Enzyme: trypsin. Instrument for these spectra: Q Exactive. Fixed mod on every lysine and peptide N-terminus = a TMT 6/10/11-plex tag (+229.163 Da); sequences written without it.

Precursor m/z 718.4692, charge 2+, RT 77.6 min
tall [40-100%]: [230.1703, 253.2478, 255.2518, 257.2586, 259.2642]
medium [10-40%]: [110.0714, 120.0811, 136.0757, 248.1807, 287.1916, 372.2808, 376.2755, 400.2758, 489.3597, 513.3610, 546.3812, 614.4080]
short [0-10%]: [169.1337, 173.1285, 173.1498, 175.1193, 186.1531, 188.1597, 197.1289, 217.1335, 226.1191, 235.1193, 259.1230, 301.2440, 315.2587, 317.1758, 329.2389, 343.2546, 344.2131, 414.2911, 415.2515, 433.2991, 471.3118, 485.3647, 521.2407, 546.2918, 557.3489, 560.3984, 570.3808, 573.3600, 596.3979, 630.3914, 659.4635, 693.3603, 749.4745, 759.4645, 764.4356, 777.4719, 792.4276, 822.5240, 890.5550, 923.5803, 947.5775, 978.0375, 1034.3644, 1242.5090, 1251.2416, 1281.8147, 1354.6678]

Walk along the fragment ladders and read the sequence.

Neutral mass 1434.924 Da (precursor m/z 718.4692, 2+).

Starting from water plus a proton (19.018), the y series reads from the C-terminus:
y1 376.2755: +357.2577 = K(+229.16)
y2 489.3597: +113.0842 = L/I
y3 546.3812: +57.0215 = G
y4 659.4635: +113.0823 = L/I
y5 822.5240: +163.0605 = Y
y6 923.5803: +101.0563 = T
From the final y ion to the whole peptide (MH+): 512.35 = a stretch that the mass alone does not identify

From the N-terminus, the b series, with one proton (1.007) as its origin:
b1 287.1916: +286.1843 = G with the terminal +229.16
b2 400.2758: +113.0842 = L/I
b3 513.3610: +113.0852 = L/I
b4 614.4080: +101.0470 = T
b5 777.4719: +163.0639 = Y
b6 890.5550: +113.0831 = L/I
b7 947.5775: +57.0225 = G
From the final b ion to the whole peptide (MH+ minus water): 470.34 = a gap that fits K(+229.16) + L/I (order open)

The spectrum matches GLLTYLGLK, whose calculated mass is 1434.922 Da. The masses do not tell L from I, so that choice is not read from the ladders.

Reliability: confident
Fragment annotation: 376.2755 y(1), 489.3597 y(2), 546.3812 y(3), 659.4635 y(4), 822.5240 y(5), 923.5803 y(6), 287.1916 b(1), 400.2758 b(2), 513.3610 b(3), 614.4080 b(4), 777.4719 b(5), 890.5550 b(6), 947.5775 b(7), 596.3979 b(4)-H2O, 759.4645 b(5)-H2O, 372.2808 a(2), 485.3647 a(3), 749.4745 a(5), 136.0757 immonium Y, 230.1703 cleaved tag